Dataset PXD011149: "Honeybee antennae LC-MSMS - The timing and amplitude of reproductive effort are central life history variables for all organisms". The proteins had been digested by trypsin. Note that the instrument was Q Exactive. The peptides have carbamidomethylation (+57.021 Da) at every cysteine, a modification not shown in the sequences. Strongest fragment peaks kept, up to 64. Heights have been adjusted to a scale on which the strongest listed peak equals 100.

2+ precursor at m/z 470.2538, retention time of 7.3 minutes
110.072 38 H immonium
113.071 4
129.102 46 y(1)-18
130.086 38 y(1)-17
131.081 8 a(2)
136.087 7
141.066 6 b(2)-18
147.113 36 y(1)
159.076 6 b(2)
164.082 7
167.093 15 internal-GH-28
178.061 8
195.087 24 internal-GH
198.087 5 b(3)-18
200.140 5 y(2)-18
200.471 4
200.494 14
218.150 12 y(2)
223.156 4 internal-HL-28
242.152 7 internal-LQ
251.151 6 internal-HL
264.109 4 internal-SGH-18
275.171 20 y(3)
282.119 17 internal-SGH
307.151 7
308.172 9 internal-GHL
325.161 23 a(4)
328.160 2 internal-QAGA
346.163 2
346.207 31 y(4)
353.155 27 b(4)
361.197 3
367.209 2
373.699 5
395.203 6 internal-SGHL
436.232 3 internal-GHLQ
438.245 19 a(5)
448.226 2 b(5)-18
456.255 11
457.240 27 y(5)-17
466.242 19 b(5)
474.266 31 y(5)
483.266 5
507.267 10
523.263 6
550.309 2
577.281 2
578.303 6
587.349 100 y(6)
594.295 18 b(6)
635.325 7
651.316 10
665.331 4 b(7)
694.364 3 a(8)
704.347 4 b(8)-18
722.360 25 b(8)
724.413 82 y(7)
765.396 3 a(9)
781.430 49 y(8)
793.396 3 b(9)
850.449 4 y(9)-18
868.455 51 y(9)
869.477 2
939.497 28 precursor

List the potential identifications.
ASGHLQAGAK 99%

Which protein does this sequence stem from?
Glyceraldehyde-3-phosphate dehydrogenase (410122, A0A088AHC8), residues 105 to 114.

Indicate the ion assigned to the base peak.
The ion y(6) gives the peak at m/z 587.349; it corresponds to the last 6 residues (LQAGAK), charge 1+.